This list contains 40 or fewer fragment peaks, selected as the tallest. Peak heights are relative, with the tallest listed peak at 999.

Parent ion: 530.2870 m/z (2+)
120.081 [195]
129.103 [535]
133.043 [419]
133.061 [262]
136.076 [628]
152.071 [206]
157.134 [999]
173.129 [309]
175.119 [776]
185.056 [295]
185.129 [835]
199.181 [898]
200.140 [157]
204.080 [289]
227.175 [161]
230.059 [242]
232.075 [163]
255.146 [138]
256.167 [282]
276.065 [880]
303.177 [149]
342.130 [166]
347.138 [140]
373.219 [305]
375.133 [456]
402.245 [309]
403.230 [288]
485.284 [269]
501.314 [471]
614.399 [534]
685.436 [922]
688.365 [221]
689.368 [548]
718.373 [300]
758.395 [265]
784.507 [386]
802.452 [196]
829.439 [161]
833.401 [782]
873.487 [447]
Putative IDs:
1) C[Carbamidomethyl]DVALVVGAR (confidence 0.99)
Elemental formula: C44H78N14O14S | Calculated monoisotopic mass: 1058.5543 Da | Intensity explained: 36% | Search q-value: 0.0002 | Measured neutral mass: 1058.559 Da
Fragment matches: 685.436 is y7; 276.065 is b2; 175.119 is y1; 614.399 is y6; 501.314 is y5; 375.133 is b3; 133.043 is a1; 784.507 is y8; 402.245 is y4; 256.167 is int(VVG); 303.177 is y3; 347.138 is a3

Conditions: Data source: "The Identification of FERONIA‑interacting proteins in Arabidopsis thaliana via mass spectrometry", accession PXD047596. Organism: Arabidopsis thaliana. Proteolytic enzyme: trypsin. Data were collected with HCD fragmentation on Q Exactive HF-X.